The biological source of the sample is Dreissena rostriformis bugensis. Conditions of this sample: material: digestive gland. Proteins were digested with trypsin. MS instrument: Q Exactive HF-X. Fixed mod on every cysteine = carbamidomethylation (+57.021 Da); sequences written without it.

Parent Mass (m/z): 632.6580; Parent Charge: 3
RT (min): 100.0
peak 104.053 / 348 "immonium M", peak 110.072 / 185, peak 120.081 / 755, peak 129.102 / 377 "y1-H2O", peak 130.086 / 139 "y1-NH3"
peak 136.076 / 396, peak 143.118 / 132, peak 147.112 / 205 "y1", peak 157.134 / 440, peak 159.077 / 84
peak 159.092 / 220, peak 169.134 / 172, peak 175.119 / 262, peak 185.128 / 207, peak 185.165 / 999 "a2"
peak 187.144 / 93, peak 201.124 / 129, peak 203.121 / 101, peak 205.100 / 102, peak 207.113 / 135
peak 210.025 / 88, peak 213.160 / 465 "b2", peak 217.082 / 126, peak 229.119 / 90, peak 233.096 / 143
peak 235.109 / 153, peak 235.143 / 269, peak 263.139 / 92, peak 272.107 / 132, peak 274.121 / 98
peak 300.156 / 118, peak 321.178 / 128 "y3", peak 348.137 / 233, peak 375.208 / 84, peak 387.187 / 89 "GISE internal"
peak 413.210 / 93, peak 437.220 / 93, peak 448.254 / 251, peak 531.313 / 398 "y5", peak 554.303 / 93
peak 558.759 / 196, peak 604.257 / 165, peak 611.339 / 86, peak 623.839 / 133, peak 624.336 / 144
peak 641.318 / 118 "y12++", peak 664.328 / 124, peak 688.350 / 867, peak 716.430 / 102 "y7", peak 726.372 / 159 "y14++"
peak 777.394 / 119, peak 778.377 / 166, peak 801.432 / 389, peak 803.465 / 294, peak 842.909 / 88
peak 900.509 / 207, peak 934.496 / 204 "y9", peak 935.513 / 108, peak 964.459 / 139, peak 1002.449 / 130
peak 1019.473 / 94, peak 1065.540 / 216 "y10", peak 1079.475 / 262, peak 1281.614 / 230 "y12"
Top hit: IVMTGISEMM[Oxidation]AGKPLSSK
Probability correct: 95%
Lower-ranked matches: IVMTGISEM[Oxidation]MAGKPLSSK, probability 5%
The doubt is over which residue is modified.
Formula: C80H142N20O26S3 | Theoretical neutral mass: 1894.9566 Da | Precursor error: -2.3 ppm | From protein: Sulfide:quinone oxidoreductase, mitochondrial (DPMN_095650, A0A9D4L8D2) | Position in protein: 342-359 | Observed mass: 1894.952 Da | Residues the ladder does not order: I1-V2, M3-T4, G5-I6, S7-E8, M10-A11, G12-K13, P14-L15